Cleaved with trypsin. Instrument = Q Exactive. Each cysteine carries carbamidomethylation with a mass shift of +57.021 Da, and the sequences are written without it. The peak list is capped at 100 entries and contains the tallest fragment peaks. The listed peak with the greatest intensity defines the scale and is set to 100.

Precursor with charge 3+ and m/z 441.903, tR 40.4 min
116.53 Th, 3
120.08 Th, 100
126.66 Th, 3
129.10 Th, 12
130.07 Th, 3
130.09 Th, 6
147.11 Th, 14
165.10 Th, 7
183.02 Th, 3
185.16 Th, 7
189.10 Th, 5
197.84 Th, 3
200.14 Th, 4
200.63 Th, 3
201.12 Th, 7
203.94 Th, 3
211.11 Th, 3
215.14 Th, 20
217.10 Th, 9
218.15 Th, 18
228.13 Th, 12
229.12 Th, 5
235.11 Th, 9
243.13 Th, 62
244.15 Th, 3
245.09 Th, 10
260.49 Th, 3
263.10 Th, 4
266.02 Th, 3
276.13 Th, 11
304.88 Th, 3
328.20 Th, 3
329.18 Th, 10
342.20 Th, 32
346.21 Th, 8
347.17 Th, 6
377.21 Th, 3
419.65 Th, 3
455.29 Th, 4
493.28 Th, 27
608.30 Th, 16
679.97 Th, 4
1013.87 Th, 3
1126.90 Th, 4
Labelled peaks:
147.11: y1 +K
218.15: y2 +A
346.21: y3 +Q
493.28: y4 +F
608.30: y5 +D
243.13: b2 +LE
342.20: b3 +V
455.29: b4 +L
129.10: y1-H2O
130.09: y1-NH3
200.14: y2-H2O
201.12: y2-NH3
328.20: y3-H2O
329.18: y3-NH3
215.14: a2
211.11: internal-EV-H2O
228.13: internal-LN
229.12: internal-EV
235.11: internal-FD-CO
263.10: internal-FD
276.13: internal-FQ
347.17: internal-FQA
120.08: imm(F)
Proposed peptide: LEVLNFDFQAK
Match confidence: confident
Not ruled out: n/a
Mods: none; Chemical formula: C62H94N14O18; Calculated monoisotopic mass: 1322.6871 Da; Explained intensity: 82%; Backbone bonds with an ion: 8 of 10; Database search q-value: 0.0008